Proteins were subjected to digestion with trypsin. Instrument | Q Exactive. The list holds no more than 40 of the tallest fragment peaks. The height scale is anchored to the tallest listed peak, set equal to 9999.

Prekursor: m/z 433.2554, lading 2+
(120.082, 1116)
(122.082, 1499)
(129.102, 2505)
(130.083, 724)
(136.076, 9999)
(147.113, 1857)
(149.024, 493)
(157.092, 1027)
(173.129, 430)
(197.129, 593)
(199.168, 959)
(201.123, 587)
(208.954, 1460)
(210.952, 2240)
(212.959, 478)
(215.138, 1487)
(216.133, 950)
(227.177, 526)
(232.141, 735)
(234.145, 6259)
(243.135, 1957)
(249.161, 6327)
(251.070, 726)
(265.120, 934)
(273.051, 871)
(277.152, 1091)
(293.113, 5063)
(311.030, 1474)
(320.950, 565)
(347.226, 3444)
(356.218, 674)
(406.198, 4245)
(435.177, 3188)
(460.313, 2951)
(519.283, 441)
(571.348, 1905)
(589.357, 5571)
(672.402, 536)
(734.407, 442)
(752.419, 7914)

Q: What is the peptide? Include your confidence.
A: IYELLSK
Certainty: confident, 98%

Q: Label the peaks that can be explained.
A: 129.102 is y1-18 | 136.076 is immonium Y | 147.113 is y1 | 173.129 is internal-LS-28 | 201.123 is internal-LS | 215.138 is internal-EL-28 | 216.133 is y2-18 | 227.177 is internal-LL | 234.145 is y2 | 243.135 is internal-EL | 249.161 is a2 | 265.120 is internal-YE-28 | 277.152 is b2 | 293.113 is internal-YE | 347.226 is y3 | 356.218 is internal-ELL | 406.198 is b3 | 460.313 is y4 | 519.283 is b4 | 571.348 is y5-18 | 589.357 is y5 | 734.407 is y6-18 | 752.419 is y6